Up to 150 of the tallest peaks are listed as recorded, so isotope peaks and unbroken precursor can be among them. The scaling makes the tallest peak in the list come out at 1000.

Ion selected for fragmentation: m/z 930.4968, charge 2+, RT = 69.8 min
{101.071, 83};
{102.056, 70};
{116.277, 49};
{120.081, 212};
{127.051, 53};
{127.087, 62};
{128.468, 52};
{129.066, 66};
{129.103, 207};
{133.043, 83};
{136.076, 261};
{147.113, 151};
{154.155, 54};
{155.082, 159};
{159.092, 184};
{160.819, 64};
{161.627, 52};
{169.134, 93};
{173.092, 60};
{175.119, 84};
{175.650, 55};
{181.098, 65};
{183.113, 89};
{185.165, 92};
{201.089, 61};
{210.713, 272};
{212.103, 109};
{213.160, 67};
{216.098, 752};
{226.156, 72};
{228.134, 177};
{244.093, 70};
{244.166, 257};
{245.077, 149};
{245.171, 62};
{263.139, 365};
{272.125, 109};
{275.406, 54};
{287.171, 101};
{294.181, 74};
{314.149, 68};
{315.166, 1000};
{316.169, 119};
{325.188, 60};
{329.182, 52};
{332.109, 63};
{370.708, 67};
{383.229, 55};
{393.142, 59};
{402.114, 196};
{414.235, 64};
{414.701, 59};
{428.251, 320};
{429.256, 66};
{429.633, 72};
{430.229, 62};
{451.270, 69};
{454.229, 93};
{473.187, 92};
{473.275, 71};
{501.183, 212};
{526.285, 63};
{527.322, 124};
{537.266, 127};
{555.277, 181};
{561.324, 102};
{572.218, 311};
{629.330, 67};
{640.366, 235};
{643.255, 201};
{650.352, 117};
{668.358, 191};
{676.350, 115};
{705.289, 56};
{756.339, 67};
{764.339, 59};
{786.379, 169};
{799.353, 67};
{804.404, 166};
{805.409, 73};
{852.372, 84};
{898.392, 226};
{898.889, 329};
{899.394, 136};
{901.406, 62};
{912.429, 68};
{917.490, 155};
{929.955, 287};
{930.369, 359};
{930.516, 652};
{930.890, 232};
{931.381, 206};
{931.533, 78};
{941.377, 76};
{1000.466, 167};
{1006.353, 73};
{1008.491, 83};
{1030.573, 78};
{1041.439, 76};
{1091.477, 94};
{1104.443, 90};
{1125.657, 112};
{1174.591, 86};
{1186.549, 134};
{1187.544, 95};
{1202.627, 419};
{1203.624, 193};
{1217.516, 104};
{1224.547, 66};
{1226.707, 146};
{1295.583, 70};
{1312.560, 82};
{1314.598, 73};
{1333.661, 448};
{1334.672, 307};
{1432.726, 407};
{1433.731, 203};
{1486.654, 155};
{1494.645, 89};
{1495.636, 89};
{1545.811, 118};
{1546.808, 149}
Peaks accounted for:
m/z 147.113: y1 +K
m/z 561.324: y5
m/z 676.350: y6 +D
m/z 804.404: y7 +Q
m/z 917.490: y8 +I
m/z 1030.573: y9 +L
m/z 1202.627: y11 +GD
m/z 1333.661: y12 +M
m/z 1432.726: y13 +V
m/z 1545.811: y14 +I
m/z 216.098: b2 +TN
m/z 315.166: b3 +V
m/z 428.251: b4 +I
m/z 527.322: b5 +V
m/z 129.103: y1-H2O
m/z 287.171: a3
m/z 332.109: int. DTD
m/z 101.071: immonium Q
m/z 316.169: b3 13C
m/z 429.256: b4 13C
m/z 805.409: y7 13C
m/z 1203.624: y11 13C
m/z 1334.672: y12 13C
m/z 1433.731: y13 13C
m/z 1546.808: y14 13C
Assignment: TNVIVMGDLIQDTDVVK
P(correct): 0.99
Close rivals: none close
Formula: C80H138N20O28S
Monoisotopic mass: 1858.9710 Da
Backbone bonds with an ion: 11 of 16
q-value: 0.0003
Protein match: 5'-nucleotidase (LOC116302708, A0A6P8IMA7)

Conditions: Derived from Actinia fragacea. Proteolytic enzyme: trypsin. The spectra come from Q Exactive HF, and fragmentation was by HCD.